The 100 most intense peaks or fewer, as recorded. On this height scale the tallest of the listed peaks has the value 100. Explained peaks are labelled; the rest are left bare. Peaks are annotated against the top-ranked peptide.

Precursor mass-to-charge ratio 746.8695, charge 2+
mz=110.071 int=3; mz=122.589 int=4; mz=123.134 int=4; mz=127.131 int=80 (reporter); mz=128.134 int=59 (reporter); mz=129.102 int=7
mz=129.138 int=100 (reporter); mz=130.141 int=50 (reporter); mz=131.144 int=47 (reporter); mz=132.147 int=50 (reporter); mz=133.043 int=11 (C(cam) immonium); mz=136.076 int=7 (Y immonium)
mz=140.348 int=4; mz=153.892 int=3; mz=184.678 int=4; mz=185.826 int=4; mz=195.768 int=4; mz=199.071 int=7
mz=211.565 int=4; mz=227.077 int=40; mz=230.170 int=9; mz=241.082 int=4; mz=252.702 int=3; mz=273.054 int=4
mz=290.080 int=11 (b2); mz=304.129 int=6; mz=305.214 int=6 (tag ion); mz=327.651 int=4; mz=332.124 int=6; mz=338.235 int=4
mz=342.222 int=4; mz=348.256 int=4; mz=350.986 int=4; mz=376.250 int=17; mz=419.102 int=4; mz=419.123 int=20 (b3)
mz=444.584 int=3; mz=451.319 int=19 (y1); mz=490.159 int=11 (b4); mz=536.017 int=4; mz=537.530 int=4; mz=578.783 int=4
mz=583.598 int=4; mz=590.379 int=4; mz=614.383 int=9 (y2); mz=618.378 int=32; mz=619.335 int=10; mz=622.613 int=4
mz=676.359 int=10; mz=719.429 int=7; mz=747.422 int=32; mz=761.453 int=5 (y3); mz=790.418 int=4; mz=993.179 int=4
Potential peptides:
- C[Carbamidomethyl]EEALEFYK[TMTpro] | very strong
Mods: carbamidomethylation on C1 and a TMTpro tag on K9; Elemental formula: C61[13C]7H102N12[15N]2O21S; Theoretical neutral mass: 1491.7240 Da; Precursor mass error: +0.3 ppm; Explained intensity: 63%; Bonds covered: 6 of 8; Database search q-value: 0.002

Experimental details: Digestion of the proteins employed trypsin. Which instrument? Orbitrap Exploris 480. Fragment m/z values are singly charged equivalents where a charge could be assigned, and as recorded otherwise.